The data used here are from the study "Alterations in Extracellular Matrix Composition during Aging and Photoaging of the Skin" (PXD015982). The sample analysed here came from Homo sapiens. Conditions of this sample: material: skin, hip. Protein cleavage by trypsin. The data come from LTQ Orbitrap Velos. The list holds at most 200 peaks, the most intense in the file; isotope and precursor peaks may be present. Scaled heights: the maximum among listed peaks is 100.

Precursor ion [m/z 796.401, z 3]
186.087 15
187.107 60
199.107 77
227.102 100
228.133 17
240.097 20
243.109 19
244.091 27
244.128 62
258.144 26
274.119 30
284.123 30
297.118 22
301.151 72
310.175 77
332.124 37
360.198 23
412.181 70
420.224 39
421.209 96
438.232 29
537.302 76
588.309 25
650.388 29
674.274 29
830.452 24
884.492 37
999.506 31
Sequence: SVGLSWTVPEGQFDSFIVQYK
Certainty: very likely, 90%
Explained intensity: 78%
Bonds covered: 8 of 20
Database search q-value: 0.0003
Source protein: Tenascin-X (TNXB, P22105)
Residues: 1489-1509
Taxon: Homo sapiens
Fragment annotation: 186.087 int GQ | 187.107 b2 | 199.107 int PE-CO | 227.102 int PE | 228.133 int VQ | 244.128 b3 | 258.144 int GLS | 274.119 int SW | 284.123 int PEG | 310.175 y2 | 412.181 int PEGQ | 420.224 y3-H2O | 421.209 y3-NH3 | 438.232 y3 | 537.302 y4 | 650.388 y5 | 674.274 int PEGQFD | 884.492 y7 | 999.506 y8